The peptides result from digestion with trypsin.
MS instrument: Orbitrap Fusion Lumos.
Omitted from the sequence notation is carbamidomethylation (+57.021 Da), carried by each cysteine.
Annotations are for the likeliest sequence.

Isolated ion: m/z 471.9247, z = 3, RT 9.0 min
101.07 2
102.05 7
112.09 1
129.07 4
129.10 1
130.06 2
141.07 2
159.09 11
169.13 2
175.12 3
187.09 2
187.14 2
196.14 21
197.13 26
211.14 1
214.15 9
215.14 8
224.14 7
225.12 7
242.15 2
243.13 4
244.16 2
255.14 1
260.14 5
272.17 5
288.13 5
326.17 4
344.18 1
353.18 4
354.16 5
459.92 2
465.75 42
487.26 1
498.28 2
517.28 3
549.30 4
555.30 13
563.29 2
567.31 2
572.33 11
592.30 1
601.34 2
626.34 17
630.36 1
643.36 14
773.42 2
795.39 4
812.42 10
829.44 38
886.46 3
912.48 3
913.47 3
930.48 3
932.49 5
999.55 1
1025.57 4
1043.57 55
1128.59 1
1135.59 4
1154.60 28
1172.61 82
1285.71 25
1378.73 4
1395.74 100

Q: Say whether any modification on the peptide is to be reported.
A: Nope.

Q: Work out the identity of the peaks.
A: a1 = 101.07, E immonium = 102.05, R-NH3 immonium = 112.09, int. AG = 129.07, W immonium = 159.09, y1 = 175.12, int. LT-CO = 187.14, int. LT-H2O = 197.13, a2 = 214.15, int. LT = 215.14, b2-H2O = 224.14, b2-NH3 = 225.12, b2 = 242.15, int. LE = 243.13, y2-NH3 = 255.14, int. TW-CO = 260.14, y2 = 272.17, int. TW = 288.13, int. ELT-H2O = 326.17, int. ELT = 344.18, b3-H2O = 353.18, b3-NH3 = 354.16, y8 2+ = 465.75, y4-NH3 = 498.28, y5-NH3 = 555.30, b10-NH3 2+ = 563.29, b5-H2O = 567.31, y5 = 572.33, y6-NH3 = 626.34, y6 = 643.36, y7-NH3 = 812.42, y7 = 829.44, y8-H2O = 912.48, y8-NH3 = 913.47, y8 = 930.48, y9-H2O = 1025.57, y9 = 1043.57, y10-H2O = 1154.60, y10 = 1172.61, y11 = 1285.71

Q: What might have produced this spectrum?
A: {"QLELTWAGSRPR": 0.99}

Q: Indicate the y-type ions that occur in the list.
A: y1, y2, y5, y6, y7, y8, y9, y10 and y11.

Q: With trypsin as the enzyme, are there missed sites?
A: Missed sites: 0.

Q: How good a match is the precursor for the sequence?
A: m/z calculated: 471.9248. Resulting error: -0.1 ppm.